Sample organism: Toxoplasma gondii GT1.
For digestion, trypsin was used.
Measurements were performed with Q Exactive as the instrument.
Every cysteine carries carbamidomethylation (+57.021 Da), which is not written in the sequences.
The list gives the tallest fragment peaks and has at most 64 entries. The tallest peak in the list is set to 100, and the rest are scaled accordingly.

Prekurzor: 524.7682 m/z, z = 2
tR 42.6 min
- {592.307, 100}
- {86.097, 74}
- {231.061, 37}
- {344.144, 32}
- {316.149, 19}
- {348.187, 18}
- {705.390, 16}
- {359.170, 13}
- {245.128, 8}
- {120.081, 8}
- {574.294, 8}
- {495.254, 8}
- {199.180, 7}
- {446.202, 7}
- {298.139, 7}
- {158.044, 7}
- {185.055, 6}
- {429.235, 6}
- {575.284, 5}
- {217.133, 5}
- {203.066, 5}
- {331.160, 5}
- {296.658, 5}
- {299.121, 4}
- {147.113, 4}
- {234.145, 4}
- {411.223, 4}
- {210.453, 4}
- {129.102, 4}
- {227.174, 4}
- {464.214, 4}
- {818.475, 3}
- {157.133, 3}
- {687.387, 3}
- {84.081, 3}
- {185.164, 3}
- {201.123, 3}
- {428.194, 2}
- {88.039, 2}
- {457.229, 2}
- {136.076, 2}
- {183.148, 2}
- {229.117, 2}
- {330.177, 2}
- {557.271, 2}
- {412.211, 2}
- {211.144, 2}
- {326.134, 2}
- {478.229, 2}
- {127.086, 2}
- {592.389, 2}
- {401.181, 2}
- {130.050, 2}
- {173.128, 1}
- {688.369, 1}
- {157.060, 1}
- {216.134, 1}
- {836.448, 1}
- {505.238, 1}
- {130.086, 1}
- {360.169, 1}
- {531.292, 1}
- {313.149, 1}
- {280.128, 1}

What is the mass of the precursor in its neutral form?
Neutral mass: 1047.522 Da; formula: (m/z − 1.00728) × 2.

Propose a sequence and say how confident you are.
N(deam)DLLPFNSK, probability 99%

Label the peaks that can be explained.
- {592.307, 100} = y5
- {86.097, 74} = Imm-L/I
- {231.061, 37} = b2
- {344.144, 32} = b3
- {316.149, 19} = a3
- {348.187, 18} = y3
- {705.390, 16} = y6
- {359.170, 13} = int(PFN)
- {245.128, 8} = int(PF)
- {120.081, 8} = Imm-F
- {574.294, 8} = y5-H2O
- {495.254, 8} = y4
- {199.180, 7} = int(LL-CO)
- {446.202, 7} = int(PFNS)
- {298.139, 7} = none
- {158.044, 7} = none
- {185.055, 6} = none
- {429.235, 6} = a4
- {575.284, 5} = y5-NH3
- {217.133, 5} = int(PF-CO)
- {203.066, 5} = a2
- {331.160, 5} = y3-NH3
- {296.658, 5} = y5(2+)
- {299.121, 4} = none
- {147.113, 4} = y1
- {234.145, 4} = y2
- {411.223, 4} = none
- {210.453, 4} = none
- {129.102, 4} = y1-H2O
- {227.174, 4} = int(LL)
- {464.214, 4} = none
- {818.475, 3} = y7
- {157.133, 3} = none
- {687.387, 3} = y6-H2O
- {84.081, 3} = Imm-K-NH3
- {185.164, 3} = none
- {201.123, 3} = int(DL-CO)
- {428.194, 2} = none
- {88.039, 2} = a1
- {457.229, 2} = b4
- {136.076, 2} = none
- {183.148, 2} = int(LP-CO)
- {229.117, 2} = int(DL)
- {330.177, 2} = y3-H2O
- {557.271, 2} = none
- {412.211, 2} = none
- {211.144, 2} = int(LP)
- {326.134, 2} = b3-H2O
- {478.229, 2} = y4-NH3
- {127.086, 2} = none
- {592.389, 2} = none
- {401.181, 2} = none
- {130.050, 2} = none
- {173.128, 1} = none
- {688.369, 1} = y6-NH3
- {157.060, 1} = none
- {216.134, 1} = y2-H2O
- {836.448, 1} = none
- {505.238, 1} = none
- {130.086, 1} = y1-NH3
- {360.169, 1} = none
- {531.292, 1} = none
- {313.149, 1} = none
- {280.128, 1} = none

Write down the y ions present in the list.
y1, y2, y3, y4, y5, y6 and y7.

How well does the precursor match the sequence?
The deviation from the calculated m/z of 524.7691 is -1.7 ppm.

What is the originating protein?
L-lactate dehydrogenase (TGGT1_232350, A0A125YWC8), residues 102 to 110.